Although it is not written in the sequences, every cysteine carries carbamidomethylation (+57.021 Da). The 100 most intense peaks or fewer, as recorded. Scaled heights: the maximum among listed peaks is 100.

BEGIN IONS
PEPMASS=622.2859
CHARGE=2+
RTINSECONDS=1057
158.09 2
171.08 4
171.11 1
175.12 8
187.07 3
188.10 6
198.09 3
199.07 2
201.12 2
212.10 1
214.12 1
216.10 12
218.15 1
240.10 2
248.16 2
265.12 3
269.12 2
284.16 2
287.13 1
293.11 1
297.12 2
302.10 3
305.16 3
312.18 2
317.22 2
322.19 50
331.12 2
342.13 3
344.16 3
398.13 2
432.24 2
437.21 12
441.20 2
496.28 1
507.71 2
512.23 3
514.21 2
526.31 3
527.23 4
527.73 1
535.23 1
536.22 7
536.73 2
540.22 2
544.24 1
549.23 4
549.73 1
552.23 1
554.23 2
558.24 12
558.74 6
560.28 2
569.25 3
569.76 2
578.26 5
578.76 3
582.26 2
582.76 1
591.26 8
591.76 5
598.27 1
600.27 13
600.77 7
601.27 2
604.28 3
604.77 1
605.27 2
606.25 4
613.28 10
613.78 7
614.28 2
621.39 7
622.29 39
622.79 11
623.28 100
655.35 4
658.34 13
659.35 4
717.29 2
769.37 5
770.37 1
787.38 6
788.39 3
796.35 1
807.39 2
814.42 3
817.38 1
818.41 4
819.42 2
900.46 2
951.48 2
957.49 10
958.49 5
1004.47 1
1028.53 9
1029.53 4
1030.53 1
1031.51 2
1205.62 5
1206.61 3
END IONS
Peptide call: [Gln->pyro-Glu]-QQGEYETIHR - 90%
PTMs: cyclisation to pyroglutamate on the N-terminus
Chemical formula: C53H78N16O19
Precursor error: -4.6 ppm
Bonds covered: 7 of 9
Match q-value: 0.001
Residues the ladder does not order: Q1-Q2, T7-I8
Peak labels: y1-NH3 = 158.09; y1 = 175.12; a2 = 212.10; b2 = 240.10; a3 = 269.12; b3 = 297.12; y2 = 312.18; y4 = 526.31; b9(2+) = 535.23; parent-H2O(2+) = 613.28; parent-H2O(2+)+i = 613.78; parent-H2O(2+)+2i = 614.28; parent(2+) = 622.29; parent(2+)+i = 622.79; y5 = 655.35; y6 = 818.41; y6+i = 819.42; y8 = 1004.47
Apparently also in the isolation window: NTAGIEPEDVAK (2+), giving b2 = 216.10; y2 = 218.15; b3 = 287.13; y3 = 317.22; b4 = 344.16; y4 = 432.24; y6 = 658.34; y7 = 787.38; y8 = 900.46; y9 = 957.49; y10 = 1028.53

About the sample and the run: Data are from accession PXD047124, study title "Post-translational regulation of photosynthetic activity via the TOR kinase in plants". The sample analysed here came from Nicotiana benthamiana. The sample: material: leaf; treatment: biotin labelling; time: 30 min; extract: streptavidin enrichment of biotinylated proteins. Peptides were generated by digestion with trypsin. Fragmentation: HCD; instrument: Q Exactive.